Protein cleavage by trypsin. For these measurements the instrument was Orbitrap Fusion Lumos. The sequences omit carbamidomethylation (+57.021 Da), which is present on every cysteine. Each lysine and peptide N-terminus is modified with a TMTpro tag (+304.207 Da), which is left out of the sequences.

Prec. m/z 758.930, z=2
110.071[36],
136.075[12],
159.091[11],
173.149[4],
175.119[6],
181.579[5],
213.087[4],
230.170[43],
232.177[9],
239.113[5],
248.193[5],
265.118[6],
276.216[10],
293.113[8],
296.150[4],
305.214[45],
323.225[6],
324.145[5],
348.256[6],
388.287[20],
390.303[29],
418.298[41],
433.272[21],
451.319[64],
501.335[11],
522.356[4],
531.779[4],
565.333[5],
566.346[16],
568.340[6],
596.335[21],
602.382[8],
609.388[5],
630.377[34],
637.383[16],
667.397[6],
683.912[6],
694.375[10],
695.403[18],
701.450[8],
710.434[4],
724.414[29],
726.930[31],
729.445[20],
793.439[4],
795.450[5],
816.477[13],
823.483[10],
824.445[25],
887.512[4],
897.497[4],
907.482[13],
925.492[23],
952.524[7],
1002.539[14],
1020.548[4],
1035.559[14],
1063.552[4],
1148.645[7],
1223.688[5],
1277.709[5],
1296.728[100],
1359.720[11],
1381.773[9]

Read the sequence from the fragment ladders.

For the precursor at m/z 758.930 in charge state 2+, the neutral mass is 1515.845 Da.

For the y series, read from the C-terminus and start from water plus a proton (19.018):
y1 451.319: +432.301 = K(+304.21)
y2 566.346: +115.027 = D
y3 637.383: +71.037 = A
y4 724.414: +87.031 = S
y5 823.483: +99.069 = V
y6 952.524: +129.041 = E
MH+ exceeds the last y ion by 564.33, corresponding to a gap that fits L/I + M(+15.99), or P + Y, after taking off the terminal +304.21 (order open)

b ladder (N-terminus first), start = proton (1.007):
b1 418.298: +417.291 = L/I with the terminal +304.21
b2 565.333: +147.035 = M(+15.99)
b3 694.375: +129.042 = E
b4 793.439: +99.064 = V

LM[+15.9949]EVSADK, calculated mass 1515.846 Da, is the peptide that was matched. Telling L from I takes more than these masses.

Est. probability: 0.99
Identified fragments:
305.214  whole tag
390.303  a1
418.298  b1
451.319  y1
501.335  b2-CH4SO
565.333  b2
566.346  y2
630.377  b3-CH4SO
637.383  y3
694.375  b3
724.414  y4
726.930  p-CH4SO²⁺
729.445  b4-CH4SO
793.439  b4
816.477  b5-CH4SO
823.483  y5
887.512  b6-CH4SO
952.524  y6
1002.539  b7-CH4SO
1035.559  y7-CH4SO